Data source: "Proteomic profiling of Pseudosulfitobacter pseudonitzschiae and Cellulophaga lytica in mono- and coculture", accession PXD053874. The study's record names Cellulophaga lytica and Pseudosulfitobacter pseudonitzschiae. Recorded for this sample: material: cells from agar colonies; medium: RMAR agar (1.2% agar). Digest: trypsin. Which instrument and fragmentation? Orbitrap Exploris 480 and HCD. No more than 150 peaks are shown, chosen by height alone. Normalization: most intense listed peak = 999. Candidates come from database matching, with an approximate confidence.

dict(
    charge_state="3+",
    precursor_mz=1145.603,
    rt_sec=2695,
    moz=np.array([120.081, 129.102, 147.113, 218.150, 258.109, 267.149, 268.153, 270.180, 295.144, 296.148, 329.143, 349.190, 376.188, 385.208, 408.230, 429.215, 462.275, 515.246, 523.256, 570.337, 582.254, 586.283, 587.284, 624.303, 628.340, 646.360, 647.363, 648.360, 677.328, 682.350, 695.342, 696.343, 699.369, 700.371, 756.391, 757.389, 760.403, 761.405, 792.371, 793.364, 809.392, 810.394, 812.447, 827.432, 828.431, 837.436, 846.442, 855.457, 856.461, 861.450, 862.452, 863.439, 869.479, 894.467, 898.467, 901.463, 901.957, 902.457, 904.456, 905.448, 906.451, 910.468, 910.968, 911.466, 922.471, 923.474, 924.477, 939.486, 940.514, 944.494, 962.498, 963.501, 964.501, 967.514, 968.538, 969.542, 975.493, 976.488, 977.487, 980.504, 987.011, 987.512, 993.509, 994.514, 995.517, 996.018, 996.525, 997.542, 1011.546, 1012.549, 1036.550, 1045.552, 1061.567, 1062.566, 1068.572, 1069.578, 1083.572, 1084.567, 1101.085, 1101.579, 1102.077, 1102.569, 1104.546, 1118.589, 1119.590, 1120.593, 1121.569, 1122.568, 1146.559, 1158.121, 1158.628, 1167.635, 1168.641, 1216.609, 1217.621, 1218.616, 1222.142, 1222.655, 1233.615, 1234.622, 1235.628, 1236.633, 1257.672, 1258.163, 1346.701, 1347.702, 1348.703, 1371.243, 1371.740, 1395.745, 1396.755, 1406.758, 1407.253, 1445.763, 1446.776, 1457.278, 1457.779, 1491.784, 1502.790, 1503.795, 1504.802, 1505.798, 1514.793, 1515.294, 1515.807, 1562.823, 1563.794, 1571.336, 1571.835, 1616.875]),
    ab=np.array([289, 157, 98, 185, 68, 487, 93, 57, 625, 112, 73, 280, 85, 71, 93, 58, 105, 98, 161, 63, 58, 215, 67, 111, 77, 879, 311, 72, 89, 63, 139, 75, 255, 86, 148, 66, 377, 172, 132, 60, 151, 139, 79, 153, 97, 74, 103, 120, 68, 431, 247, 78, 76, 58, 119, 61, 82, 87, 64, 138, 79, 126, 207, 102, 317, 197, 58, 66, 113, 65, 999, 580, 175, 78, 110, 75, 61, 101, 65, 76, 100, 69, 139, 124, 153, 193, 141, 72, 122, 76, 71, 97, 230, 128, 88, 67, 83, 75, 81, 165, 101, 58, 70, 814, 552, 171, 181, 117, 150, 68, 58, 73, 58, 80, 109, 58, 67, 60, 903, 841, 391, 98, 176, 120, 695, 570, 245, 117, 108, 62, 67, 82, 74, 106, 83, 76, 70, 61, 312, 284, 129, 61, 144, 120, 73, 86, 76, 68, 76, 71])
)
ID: FFIDTANLAQIKEAQELGVLDGVTTNPSLMAK (prob. 99%)
Elemental formula: C153H248N38O49S
Backbone bonds with an ion: 26 of 31
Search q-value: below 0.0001
Source protein: Probable transaldolase (tal, F0R9Y7)
Position in protein: 3-34
Protein's organism: Cellulophaga lytica
Precursor neutral mass: 3433.787 Da
Peak identities:
  962.498 y9
  1233.615 y12
  646.360 y6
  1234.622 y12 iso1
  1118.589 y11
  1346.701 y13
  295.144 b2
  963.501 y9 iso1
  1347.702 y13 iso1
  1119.590 y11 iso1
  267.149 a2
  861.450 y8
  1235.628 y12 iso2
  760.403 y7
  922.471 b8
  1502.790 y15
  647.363 y6 iso1
  120.081 immonium F
  1503.795 y15 iso1
  349.190 y3
  862.452 y8 iso1
  1348.703 y13 iso2
  1061.567 y10
  910.968 b16 2+ iso1
  923.474 b8 iso1
  996.018 b18 2+ iso1
  218.150 y2
  1121.569 b10
  964.501 y9 iso2
  761.405 y7 iso1
  1120.593 y11 iso2
  1101.579 y21 2+ iso1
  523.256 b4
  129.102 y1-H2O
  995.517 b18 2+
  996.525 b18 2+ iso2
  993.509 b9
  695.342 b6
  905.448 b8-NH3
  1504.802 y15 iso2
  1062.566 y10 iso1
  910.468 b16 2+
  994.514 b9 iso1
  1122.568 b10 iso1
  296.148 b2 iso1
  624.303 b5
  1217.621 b11-NH3
  1445.763 y14
  462.275 y4
  911.466 b16 2+ iso2
  1102.077 y21 2+ iso2
  987.011 b18-NH3 2+
  147.113 y1
  1236.633 y12 iso3
  408.230 b3
  268.153 a2 iso1
  677.328 b6-H2O
  902.457 b16-NH3 2+ iso1
  1562.823 b14
  376.188 int. FID
  1446.776 y14 iso1
  901.957 b16-NH3 2+
  1101.085 y21 2+
  906.451 b8-NH3 iso1
  696.343 b6 iso1
  837.436 b15-NH3 2+
  648.360 y6 iso2
  385.208 int. GVLD
  1104.546 b10-NH3
  987.512 b18-NH3 2+ iso1
  258.109 int. QE
  944.494 y9-H2O
  904.456 b8-H2O
  901.463 b16-H2O 2+
  1491.784 b13
  975.493 b9-H2O
  1505.798 y15 iso3
  894.467 a8
  1102.569 y21 2+ iso3
  924.477 b8 iso2
  1218.616 b11-NH3 iso1
  429.215 int. PSLM
  270.180 int. LGV